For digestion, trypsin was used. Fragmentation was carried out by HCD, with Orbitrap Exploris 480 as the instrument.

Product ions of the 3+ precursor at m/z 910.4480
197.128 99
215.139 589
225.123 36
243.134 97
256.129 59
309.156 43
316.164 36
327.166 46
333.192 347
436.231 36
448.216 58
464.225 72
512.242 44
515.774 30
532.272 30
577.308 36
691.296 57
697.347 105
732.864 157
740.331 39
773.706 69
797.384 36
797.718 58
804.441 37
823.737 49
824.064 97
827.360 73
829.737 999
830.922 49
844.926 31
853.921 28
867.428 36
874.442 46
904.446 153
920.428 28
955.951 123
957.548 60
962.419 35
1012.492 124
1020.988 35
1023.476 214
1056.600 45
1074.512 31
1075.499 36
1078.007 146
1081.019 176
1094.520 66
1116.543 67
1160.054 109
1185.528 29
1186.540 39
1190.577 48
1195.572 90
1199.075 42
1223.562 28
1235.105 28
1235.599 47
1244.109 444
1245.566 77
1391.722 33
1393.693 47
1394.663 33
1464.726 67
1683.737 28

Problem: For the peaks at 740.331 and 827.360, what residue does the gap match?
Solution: Delta = 87.029; match: serine (S) (residue mass 87.032).

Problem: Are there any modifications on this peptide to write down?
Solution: Nope.

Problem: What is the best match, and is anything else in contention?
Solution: EIPASAHIARPESFEAPVSYEDWK (very high)

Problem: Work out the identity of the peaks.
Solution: 197.128 (internal PV) | 215.139 (a2) | 225.123 (b2-H2O) | 243.134 (b2) | 256.129 (internal PAS) | 316.164 (y2-NH3) | 327.166 (internal PASA) | 333.192 (y2) | 448.216 (y3) | 464.225 (internal PASAH) | 512.242 (y8++) | 577.308 (internal PASAHI) | 691.296 (internal PVSYED) | 740.331 (y5) | 797.384 (y21+++) | 797.718 (y21+++ isotope) | 827.360 (y6) | 829.737 (y22+++) | 844.926 (b16-H2O++) | 853.921 (b16++) | 867.428 (y23+++) | 904.446 (p-H2O+++) | 920.428 (y15++) | 955.951 (y16++) | 1012.492 (y17++) | 1023.476 (y8) | 1081.019 (y18++) | 1094.520 (y9) | 1116.543 (y19++) | 1160.054 (y20++) | 1190.577 (b22-NH3++) | 1195.572 (y21++) | 1199.075 (b22++) | 1223.562 (y10) | 1235.105 (y22-H2O++) | 1235.599 (y22-NH3++) | 1244.109 (y22++) | 1683.737 (y14)